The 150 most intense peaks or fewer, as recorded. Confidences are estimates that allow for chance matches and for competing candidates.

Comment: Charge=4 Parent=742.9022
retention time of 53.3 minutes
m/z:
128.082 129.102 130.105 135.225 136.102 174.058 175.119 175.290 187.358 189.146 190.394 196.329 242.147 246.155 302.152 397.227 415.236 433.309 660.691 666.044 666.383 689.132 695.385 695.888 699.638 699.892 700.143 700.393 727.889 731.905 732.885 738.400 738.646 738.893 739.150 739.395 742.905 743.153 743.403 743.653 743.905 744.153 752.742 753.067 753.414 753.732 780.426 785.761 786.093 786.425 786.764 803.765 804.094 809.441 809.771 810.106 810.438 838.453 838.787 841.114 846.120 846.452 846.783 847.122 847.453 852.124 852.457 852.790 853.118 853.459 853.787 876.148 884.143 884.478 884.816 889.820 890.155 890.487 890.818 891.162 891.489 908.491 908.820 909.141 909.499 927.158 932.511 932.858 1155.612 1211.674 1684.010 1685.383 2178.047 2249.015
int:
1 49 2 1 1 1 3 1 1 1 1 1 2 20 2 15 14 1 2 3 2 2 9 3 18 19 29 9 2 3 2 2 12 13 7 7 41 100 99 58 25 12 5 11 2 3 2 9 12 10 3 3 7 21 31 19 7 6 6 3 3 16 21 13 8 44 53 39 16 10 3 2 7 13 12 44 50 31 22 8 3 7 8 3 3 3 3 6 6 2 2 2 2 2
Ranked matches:
1. (ac)-MKLQAVMETLLQRQQRARQELEAR, strong
Elemental formula: C124H218N42O38S2; Neutral mass: 2967.580 Da
Labelled peaks: 174.058 b1, 175.119 y1, 242.147 int(LQ), 246.155 y2, 302.152 b2, 397.227 b3-H2O, 415.236 b3, 666.044 y16+++, 666.383 y16+++ isotope, 695.385 b6-H2O, 699.638 y23++++, 699.892 y23++++ isotope, 700.143 y23++++ 2nd isotope, 700.393 y23++++ 3rd isotope, 738.400 p-H2O++++, 738.646 p-NH3++++, 738.893 p-NH3++++ isotope, 739.150 p-NH3++++ 2nd isotope, 739.395 p-NH3++++ 3rd isotope, 742.905 p++++, 743.153 p++++ isotope, 743.403 p++++ 2nd isotope, 743.653 p++++ 3rd isotope, 752.742 y18+++, 785.761 y19+++, 786.093 y19+++ isotope, 786.425 y19+++ 2nd isotope, 786.764 y19+++ 3rd isotope, 809.441 y20+++, 809.771 y20+++ isotope, 810.106 y20+++ 2nd isotope, 810.438 y20+++ 3rd isotope, 852.124 y21+++, 852.457 y21+++ isotope, 852.790 y21+++ 2nd isotope, 853.118 y21+++ 3rd isotope, 889.820 y22+++, 890.155 y22+++ isotope, 890.487 y22+++ 2nd isotope, 890.818 y22+++ 3rd isotope, 908.491 b22+++, 908.820 b22+++ isotope, 932.511 y23+++

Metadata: The sample derives from Homo sapiens. Peptides were produced with trypsin as the protease. The spectra were recorded with HCD fragmentation.